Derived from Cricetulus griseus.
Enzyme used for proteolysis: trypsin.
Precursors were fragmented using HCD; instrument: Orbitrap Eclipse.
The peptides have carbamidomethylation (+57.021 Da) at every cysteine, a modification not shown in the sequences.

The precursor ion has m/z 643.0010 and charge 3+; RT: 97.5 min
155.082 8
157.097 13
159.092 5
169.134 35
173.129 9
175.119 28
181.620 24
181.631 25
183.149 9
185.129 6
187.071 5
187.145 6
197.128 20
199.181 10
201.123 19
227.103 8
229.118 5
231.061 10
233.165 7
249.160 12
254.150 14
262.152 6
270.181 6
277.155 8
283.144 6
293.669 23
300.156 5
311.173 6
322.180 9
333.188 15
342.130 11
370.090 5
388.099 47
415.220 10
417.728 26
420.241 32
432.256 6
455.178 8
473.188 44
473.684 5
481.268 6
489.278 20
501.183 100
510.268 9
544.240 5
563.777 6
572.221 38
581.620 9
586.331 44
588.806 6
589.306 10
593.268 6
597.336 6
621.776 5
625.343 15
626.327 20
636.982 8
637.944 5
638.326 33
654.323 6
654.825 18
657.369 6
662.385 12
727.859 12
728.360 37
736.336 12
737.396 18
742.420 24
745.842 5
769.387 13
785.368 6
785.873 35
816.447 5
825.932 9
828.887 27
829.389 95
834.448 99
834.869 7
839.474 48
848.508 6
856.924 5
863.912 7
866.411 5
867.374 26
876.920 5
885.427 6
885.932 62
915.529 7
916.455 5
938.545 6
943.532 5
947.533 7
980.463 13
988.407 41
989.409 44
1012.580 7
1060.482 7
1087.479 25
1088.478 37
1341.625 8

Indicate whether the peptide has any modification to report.
Modified: yes (oxidation on M3).

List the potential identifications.
* LAM[+15.9949]QEFMILPVGASTFR | 0.90
* LAMQEFM[+15.9949]ILPVGASTFR | 0.05

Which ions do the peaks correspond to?
834.45 -> y(8) | 638.33 -> y(6) | 175.12 -> y(1) | 867.37 -> b(7) | 417.73 -> y(8)^2 | 737.40 -> y(7) | 980.46 -> b(8) | 736.34 -> b(6) | 510.27 -> y(4) | 947.53 -> y(9) | 185.13 -> b(2) | 916.46 -> b(8)-CH4SO

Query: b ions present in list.
b2, b6, b7 and b8.

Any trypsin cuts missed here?
None were missed.